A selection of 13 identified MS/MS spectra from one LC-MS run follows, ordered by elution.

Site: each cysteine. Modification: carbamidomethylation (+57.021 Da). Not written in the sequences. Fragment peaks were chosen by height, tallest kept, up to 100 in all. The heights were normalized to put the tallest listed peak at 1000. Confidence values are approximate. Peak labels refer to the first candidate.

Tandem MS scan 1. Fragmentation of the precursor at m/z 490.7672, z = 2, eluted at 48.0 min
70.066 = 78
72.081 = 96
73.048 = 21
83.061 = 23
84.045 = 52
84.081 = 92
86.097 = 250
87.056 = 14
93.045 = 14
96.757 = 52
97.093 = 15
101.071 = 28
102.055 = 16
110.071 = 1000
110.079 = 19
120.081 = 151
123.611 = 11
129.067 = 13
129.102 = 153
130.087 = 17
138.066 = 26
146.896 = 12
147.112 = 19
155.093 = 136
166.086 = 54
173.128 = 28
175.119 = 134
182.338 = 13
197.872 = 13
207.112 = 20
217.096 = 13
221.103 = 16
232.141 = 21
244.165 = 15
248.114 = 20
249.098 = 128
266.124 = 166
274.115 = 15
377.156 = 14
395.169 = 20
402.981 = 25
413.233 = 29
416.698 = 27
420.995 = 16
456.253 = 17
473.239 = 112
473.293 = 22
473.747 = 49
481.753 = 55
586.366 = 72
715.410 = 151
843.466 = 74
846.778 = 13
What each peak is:
175.12: y_1
715.41: y_6
843.47: y_7
266.12: b_2
413.23: y_7-H2O++
248.11: b_2-H2O
249.10: b_2-NH3
481.75: prec-H2O++
70.07: immonium P
84.05: immonium Q-NH3
84.08: immonium K-NH3
86.10: immonium L/I
101.07: immonium Q
110.07: immonium H
Proposed peptides:
- HQSDKPLR 85%
Monoisotopic mass: 979.5199 Da

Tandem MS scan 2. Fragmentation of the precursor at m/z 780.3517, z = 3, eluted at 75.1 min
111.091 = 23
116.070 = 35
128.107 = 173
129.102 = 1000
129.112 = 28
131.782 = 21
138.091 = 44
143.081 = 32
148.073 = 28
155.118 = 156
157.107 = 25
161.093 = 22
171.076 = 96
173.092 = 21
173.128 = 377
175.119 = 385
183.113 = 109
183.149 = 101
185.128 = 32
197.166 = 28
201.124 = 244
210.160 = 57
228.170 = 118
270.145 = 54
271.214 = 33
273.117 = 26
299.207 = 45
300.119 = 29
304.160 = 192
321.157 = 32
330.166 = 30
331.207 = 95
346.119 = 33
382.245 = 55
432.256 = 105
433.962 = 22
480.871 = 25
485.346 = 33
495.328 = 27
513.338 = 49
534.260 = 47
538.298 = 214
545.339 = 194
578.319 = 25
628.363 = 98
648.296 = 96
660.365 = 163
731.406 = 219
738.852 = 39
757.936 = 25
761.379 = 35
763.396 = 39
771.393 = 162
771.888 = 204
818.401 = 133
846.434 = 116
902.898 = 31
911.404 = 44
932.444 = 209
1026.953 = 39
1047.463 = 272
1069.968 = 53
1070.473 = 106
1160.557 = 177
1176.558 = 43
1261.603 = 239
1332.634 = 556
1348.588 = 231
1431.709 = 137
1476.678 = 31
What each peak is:
175.12: y_1
331.21: y_3
432.26: y_4
545.34: y_5
660.37: y_6
731.41: y_7
846.43: y_8
1176.56: y_11
1348.59: y_13
1476.68: y_14
738.85: y_14++
911.40: y_17++
1069.97: y_20++
201.12: b_2
157.11: y_1-H2O
902.90: y_17-NH3++
183.11: b_2-H2O
270.15: b_3-H2O
173.13: a_2
330.17: int DLT
346.12: int CNA
129.11: immonium R
1070.47: y_20++ M+1
Proposed peptides:
- VTSTECNAKGDNESDADLTGVR 99%
Monoisotopic mass: 2338.0343 Da
Apparently also in the isolation window: KVATLDNGLNTEER (2+, m/z 780.40): b_2 228.17, b_3 299.21, y_2 304.16, b_5 513.34, b_6 628.36, y_5 648.30, y_6 761.38, y_7 818.40, y_8 932.44, y_9 1047.46, y_10 1160.56, y_11 1261.60, y_12 1332.63, y_13 1431.71

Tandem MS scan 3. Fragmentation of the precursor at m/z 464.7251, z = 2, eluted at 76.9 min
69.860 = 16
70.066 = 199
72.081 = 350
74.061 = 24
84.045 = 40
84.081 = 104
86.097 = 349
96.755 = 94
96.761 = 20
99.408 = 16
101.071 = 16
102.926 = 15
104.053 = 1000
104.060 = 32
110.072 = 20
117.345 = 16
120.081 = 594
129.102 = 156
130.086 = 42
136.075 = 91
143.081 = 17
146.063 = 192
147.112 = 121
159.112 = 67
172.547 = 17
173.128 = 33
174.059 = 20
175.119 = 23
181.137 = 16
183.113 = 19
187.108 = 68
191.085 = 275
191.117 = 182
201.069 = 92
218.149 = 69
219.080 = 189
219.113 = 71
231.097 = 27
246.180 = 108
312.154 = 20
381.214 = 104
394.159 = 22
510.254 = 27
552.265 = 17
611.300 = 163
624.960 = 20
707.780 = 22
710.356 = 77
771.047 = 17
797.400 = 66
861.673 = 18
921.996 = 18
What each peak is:
147.11: y_1
218.15: y_2
381.21: y_3
510.25: y_4
611.30: y_5
797.40: y_7
219.08: b_2
129.10: y_1-H2O
130.09: y_1-NH3
201.07: b_2-H2O
191.09: a_2
159.11: int SV-CO
187.11: int SV
231.10: int TE
394.16: int TEY
72.08: immonium V
74.06: immonium T
84.05: immonium E-H2O
84.08: immonium K-NH3
104.05: immonium M
136.08: immonium Y
Proposed peptides:
- MSVTEYAK 99%
Monoisotopic mass: 927.4372 Da

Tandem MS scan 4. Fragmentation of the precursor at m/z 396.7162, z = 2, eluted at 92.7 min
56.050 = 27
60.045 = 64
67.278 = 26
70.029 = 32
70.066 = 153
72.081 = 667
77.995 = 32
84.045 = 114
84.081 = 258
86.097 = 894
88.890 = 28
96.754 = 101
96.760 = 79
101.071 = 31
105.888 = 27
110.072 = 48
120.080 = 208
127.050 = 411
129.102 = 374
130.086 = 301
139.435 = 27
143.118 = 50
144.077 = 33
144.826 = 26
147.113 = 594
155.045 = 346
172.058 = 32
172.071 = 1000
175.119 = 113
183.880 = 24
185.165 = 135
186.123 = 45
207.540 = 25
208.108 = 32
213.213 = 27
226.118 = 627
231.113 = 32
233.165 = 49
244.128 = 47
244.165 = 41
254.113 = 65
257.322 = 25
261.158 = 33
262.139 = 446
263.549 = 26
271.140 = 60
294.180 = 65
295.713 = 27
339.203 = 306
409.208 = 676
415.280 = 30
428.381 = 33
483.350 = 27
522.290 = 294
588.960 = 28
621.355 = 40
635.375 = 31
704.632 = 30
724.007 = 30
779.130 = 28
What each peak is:
147.11: y_1
262.14: y_2
409.21: y_3
522.29: y_4
621.36: y_5
172.07: b_2
271.14: b_3
129.10: y_1-H2O
130.09: y_1-NH3
244.13: y_2-H2O
155.05: b_2-NH3
254.11: b_3-NH3
144.08: a_2
233.17: int LF-CO
261.16: int LF
72.08: immonium V
84.08: immonium K-NH3
86.10: immonium L/I
120.08: immonium F
Proposed peptides:
- GNVLFDK 99%
Monoisotopic mass: 791.4178 Da

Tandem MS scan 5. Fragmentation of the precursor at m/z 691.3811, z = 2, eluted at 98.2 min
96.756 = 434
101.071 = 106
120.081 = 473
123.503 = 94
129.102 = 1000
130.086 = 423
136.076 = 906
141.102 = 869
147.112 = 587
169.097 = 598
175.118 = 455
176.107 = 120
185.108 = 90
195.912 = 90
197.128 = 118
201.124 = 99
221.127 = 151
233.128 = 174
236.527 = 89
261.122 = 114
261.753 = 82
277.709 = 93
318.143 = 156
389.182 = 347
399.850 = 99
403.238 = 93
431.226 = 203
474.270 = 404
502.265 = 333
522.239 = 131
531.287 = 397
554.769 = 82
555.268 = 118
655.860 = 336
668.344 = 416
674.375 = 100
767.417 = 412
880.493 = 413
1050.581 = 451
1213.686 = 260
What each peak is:
147.11: y_1
474.27: y_4
531.29: y_5
668.34: y_6
767.42: y_7
880.49: y_8
1213.69: y_11
655.86: y_12++
169.10: b_2
389.18: b_4
502.27: b_5
129.10: y_1-H2O
130.09: y_1-NH3
141.10: a_2
233.13: int PY-CO
261.12: int PY
318.14: int PYG
431.23: int PYGL
136.08: immonium Y
Proposed peptides:
- APYGLIVHGNNVK 99%
Monoisotopic mass: 1380.7514 Da

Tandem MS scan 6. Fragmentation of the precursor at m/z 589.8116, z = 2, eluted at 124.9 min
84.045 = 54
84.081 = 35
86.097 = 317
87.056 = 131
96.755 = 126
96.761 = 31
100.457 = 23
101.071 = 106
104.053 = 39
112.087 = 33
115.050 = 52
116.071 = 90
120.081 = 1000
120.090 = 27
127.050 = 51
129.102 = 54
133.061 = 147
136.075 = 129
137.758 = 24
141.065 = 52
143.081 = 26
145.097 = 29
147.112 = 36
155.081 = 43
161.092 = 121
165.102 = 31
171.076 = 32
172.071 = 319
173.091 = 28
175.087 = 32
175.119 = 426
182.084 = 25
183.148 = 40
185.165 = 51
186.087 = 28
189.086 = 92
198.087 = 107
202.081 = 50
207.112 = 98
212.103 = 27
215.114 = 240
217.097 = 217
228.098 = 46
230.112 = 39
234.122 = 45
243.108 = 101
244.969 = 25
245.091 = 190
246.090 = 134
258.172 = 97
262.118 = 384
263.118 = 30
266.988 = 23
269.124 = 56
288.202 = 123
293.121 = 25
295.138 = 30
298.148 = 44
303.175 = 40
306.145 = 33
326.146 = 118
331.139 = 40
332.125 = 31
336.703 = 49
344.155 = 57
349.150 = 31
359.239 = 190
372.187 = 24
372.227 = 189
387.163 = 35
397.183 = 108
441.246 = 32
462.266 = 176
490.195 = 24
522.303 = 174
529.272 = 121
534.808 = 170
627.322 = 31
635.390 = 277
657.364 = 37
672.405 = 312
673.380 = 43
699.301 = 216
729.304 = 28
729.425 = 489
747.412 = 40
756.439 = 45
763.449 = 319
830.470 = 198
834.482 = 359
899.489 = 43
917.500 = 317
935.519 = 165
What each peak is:
175.12: y_1
288.20: y_2
462.27: y_4
672.41: y_6
336.70: y_6++
729.43: y_7
830.47: y_8
917.50: y_9
262.12: b_2
349.15: b_3
899.49: y_9-H2O
245.09: b_2-NH3
331.14: b_3-H2O
332.13: b_3-NH3
490.20: b_5-NH3
234.12: a_2
86.10: immonium L/I
87.06: immonium N
112.09: immonium R-NH3
120.08: immonium F
Proposed peptides:
- FNSTGPISSIR 99%
Monoisotopic mass: 1177.6091 Da
Apparently also in the isolation window: GGGATAQLYAIR (2+, m/z 589.32): b_2 115.05, b_3 172.07, b_4 243.11, b_5 344.16, y_3 359.24, y_4 522.30, y_5 635.39, y_6 763.45, y_7 834.48

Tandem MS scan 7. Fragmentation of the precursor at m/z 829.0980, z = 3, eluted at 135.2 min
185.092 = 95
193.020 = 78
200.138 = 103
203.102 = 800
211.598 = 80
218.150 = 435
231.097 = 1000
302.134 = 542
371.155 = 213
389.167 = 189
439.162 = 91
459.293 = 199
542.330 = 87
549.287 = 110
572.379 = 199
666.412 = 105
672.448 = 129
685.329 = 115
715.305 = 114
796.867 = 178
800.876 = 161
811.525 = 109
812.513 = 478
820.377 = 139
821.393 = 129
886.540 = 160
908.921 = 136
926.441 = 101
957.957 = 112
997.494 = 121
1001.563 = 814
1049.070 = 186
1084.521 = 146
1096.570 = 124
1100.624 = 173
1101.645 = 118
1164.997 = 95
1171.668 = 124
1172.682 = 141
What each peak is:
218.15: y_2
459.29: y_5
572.38: y_6
886.54: y_9
1001.56: y_10
1100.62: y_11
1171.67: y_12
1049.07: y_20++
231.10: b_2
302.13: b_3
389.17: b_4
200.14: y_2-H2O
371.16: b_4-H2O
203.10: a_2
185.09: int SP
Proposed peptides:
- TEASPEKKEDQAAVDSQVIAAVAK 90%
Monoisotopic mass: 2484.2708 Da

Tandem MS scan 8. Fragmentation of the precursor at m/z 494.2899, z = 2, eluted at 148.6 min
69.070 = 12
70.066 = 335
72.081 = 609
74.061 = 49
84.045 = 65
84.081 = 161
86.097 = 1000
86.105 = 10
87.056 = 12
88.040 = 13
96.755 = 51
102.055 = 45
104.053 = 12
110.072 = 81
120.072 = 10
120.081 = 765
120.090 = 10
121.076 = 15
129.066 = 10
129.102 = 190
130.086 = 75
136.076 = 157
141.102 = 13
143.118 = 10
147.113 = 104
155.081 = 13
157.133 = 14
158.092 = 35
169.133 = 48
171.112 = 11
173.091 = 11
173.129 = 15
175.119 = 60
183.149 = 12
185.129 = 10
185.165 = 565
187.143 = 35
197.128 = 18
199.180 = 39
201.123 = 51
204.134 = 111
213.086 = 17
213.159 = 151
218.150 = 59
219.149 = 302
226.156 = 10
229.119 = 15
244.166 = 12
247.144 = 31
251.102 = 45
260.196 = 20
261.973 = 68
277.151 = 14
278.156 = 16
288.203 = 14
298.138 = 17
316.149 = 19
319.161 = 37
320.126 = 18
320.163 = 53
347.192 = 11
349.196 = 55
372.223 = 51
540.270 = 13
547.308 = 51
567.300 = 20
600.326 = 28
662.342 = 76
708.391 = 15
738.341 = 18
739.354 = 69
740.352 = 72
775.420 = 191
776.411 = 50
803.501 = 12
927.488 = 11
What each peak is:
147.11: y_1
218.15: y_2
347.19: y_3
547.31: y_5
775.42: y_7
213.16: b_2
129.10: y_1-H2O
130.09: y_1-NH3
201.12: y_2-NH3
185.17: a_2
229.12: int LD
298.14: int LDS-H2O
316.15: int LDS
72.08: immonium V
84.05: immonium E-H2O
84.08: immonium K-NH3
86.10: immonium L/I
88.04: immonium D
102.06: immonium E
Proposed peptides:
- VILDSLEAK 99%
Monoisotopic mass: 986.5648 Da

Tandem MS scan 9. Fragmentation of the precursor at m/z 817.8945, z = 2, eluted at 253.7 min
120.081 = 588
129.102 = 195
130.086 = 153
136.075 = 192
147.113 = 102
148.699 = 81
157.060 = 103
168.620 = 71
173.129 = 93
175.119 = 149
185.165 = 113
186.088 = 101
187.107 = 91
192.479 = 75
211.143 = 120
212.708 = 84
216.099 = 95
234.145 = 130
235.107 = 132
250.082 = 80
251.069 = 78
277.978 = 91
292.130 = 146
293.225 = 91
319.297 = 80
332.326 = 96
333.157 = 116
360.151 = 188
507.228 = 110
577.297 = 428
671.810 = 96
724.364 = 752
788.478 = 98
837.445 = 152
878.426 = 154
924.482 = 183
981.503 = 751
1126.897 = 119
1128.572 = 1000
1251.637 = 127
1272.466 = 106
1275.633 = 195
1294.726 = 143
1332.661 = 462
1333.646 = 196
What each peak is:
147.11: y_1
234.15: y_2
577.30: y_7
724.36: y_8
837.45: y_9
924.48: y_10
981.50: y_11
1128.57: y_12
1275.63: y_13
1332.66: y_14
360.15: b_4
507.23: b_5
129.10: y_1-H2O
130.09: y_1-NH3
157.06: b_2-H2O
186.09: int QG
216.10: int SQ
292.13: int FGS
333.16: int QGF
120.08: immonium F
Proposed peptides:
- SSQGFFGSIFGGGATSK 99%
Monoisotopic mass: 1633.7736 Da

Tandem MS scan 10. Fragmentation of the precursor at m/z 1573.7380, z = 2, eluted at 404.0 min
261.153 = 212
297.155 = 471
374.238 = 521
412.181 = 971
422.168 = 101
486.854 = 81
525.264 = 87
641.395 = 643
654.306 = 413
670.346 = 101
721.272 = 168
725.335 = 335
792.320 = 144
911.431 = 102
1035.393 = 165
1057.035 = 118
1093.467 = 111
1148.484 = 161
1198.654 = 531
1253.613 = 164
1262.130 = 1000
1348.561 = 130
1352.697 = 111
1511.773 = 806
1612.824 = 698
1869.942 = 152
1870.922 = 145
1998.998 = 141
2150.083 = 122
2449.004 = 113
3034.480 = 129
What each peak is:
261.15: y_2
374.24: y_3
641.40: y_6
1198.65: y_10
1511.77: y_13
1612.82: y_14
1869.94: y_16
1999.00: y_17
1262.13: y_22++
422.17: b_3
721.27: b_6
792.32: b_7
1035.39: b_9
1148.48: b_10
1348.56: b_12
1253.61: y_22-NH3++
297.16: int PAQ
412.18: int DPAQ
525.26: int PAQDL
654.31: int PAQDLE
Proposed peptides:
- [Gln->pyro-Glu]-QYFSDPAQDLEAWTPTDWKENPAVLNK 99%
Monoisotopic mass: 3145.4669 Da

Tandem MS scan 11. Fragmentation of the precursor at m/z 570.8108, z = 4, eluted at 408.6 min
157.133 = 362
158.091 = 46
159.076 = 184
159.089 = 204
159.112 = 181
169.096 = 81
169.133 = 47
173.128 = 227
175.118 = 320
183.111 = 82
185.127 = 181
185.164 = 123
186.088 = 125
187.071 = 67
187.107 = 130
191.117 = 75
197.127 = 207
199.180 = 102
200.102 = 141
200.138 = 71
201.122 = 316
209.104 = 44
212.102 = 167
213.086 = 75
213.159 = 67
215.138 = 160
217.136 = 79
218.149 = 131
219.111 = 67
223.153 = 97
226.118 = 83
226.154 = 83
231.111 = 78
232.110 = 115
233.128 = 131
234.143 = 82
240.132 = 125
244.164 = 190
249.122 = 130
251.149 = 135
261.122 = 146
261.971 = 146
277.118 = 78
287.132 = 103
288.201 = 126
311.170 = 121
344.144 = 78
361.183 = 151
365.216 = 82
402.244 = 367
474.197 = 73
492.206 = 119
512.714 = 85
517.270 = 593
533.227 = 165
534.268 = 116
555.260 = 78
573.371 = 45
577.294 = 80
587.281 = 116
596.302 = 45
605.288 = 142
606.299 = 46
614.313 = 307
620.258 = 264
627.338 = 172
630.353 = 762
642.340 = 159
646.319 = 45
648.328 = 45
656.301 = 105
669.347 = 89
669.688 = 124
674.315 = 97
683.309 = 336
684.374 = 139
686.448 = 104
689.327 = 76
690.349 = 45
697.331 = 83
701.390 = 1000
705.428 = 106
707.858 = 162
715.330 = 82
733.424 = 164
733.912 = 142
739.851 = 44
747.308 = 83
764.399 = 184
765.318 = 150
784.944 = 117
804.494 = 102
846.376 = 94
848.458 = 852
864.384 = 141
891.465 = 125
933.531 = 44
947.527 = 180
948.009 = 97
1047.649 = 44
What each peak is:
218.15: y_2
365.22: y_3
183.11: y_3++
240.13: y_4++
705.43: y_6
804.49: y_7
933.53: y_8
891.47: y_16++
948.01: y_17++
187.11: b_2
627.34: b_7
764.40: b_8
200.14: y_2-H2O
201.12: y_2-NH3
169.10: b_2-H2O
159.11: a_2
Proposed peptides:
- VSAQLGAHFVEAHEVIINFAK 90%
Monoisotopic mass: 2279.2063 Da

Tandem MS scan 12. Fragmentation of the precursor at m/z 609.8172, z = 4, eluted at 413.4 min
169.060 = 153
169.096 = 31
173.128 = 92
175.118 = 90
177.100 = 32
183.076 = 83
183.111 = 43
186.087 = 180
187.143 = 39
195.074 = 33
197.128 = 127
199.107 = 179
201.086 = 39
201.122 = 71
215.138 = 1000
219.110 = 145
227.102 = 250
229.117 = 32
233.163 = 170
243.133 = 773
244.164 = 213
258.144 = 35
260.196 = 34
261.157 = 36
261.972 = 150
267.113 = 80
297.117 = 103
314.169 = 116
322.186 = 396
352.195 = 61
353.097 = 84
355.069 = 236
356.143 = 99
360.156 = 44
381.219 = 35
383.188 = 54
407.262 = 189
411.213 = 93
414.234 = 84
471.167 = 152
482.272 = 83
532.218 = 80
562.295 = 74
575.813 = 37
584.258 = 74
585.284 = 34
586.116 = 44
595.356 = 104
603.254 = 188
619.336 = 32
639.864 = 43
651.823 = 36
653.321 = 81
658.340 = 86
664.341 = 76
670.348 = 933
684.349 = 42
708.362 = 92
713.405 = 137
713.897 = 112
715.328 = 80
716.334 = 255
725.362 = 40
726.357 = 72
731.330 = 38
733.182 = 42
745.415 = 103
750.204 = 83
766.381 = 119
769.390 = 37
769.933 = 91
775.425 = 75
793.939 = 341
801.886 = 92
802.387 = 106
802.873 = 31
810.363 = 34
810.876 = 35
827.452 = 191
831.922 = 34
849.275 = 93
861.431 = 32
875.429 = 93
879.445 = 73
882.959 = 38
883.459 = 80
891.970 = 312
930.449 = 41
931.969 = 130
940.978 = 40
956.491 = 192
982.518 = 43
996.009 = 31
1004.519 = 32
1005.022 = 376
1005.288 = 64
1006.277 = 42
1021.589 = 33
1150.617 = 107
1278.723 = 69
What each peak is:
260.20: y_2
407.26: y_3
619.34: y_5
1021.59: y_8
1150.62: y_9
575.81: y_9++
1278.72: y_10
639.86: y_10++
713.41: y_11++
769.93: y_12++
827.45: y_13++
891.97: y_14++
956.49: y_15++
1005.02: y_16++
670.35: y_16+++
708.36: y_17+++
243.13: b_2
314.17: b_3
726.36: b_18+++
882.96: y_14-H2O++
883.46: y_14-NH3++
996.01: y_16-H2O++
215.14: a_2
183.08: int EA-H2O
186.09: int AN
199.11: int PE-CO
201.09: int EA
201.12: int DL-CO
227.10: int PE
229.12: int DL
233.16: int LF-CO
258.14: int KE
261.16: int LF
356.14: int PEE
360.16: int PDF
471.17: int PEED
584.26: int PEEDL
Proposed peptides:
- LEANPEEDLFKEFVRPDFLK 99%
Monoisotopic mass: 2435.2373 Da

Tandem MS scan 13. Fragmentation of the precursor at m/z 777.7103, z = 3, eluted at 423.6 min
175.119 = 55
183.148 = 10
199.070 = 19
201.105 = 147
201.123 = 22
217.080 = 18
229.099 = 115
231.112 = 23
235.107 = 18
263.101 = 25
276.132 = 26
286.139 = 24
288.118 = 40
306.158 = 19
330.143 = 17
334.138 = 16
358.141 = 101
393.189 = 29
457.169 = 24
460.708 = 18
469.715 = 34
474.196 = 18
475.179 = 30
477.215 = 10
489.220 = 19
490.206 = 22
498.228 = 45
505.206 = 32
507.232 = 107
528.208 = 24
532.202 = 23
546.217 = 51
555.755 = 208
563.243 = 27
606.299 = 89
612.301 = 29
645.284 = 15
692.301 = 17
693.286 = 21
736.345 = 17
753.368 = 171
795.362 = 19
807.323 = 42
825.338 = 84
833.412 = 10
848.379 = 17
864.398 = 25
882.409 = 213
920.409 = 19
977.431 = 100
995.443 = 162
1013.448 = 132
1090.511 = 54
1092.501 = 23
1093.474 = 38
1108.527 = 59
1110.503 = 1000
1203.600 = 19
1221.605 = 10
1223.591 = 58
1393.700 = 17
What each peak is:
175.12: y_1
306.16: y_2
393.19: y_3
507.23: y_4
606.30: y_5
753.37: y_6
882.41: y_7
1013.45: y_8
1110.50: y_9
555.76: y_9++
1223.59: y_10
612.30: y_10++
1393.70: y_12
276.13: b_2
563.24: b_5
825.34: b_7
995.44: b_9
1108.53: b_10
1221.61: b_11
489.22: y_4-H2O
490.21: y_4-NH3
736.35: y_6-NH3
864.40: y_7-H2O
498.23: y_8-H2O++
1092.50: y_9-H2O
1093.47: y_9-NH3
474.20: b_4-H2O
475.18: b_4-NH3
546.22: b_5-NH3
692.30: b_6-H2O
693.29: b_6-NH3
807.32: b_7-H2O
920.41: b_8-H2O
977.43: b_9-H2O
1090.51: b_10-H2O
1203.60: b_11-H2O
199.07: int SE-H2O
201.11: int PM-CO
217.08: int SE
229.10: int PM
235.11: int FS
263.10: int FD
286.14: int DLG
288.12: int SEA
334.14: int AFD
358.14: int PME
505.21: int PMEF
Proposed peptides:
- QFSEAFDLGLLPMEFVNSMR 99%
Monoisotopic mass: 2330.1075 Da

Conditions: Organism: Trichoplax sp. H2. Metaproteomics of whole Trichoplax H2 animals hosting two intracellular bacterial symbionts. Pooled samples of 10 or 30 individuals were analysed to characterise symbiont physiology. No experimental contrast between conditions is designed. Conditions of this sample: material: whole animals. Peptides were generated by digestion with trypsin. Note that the data were acquired on Q Exactive with HCD fragmentation.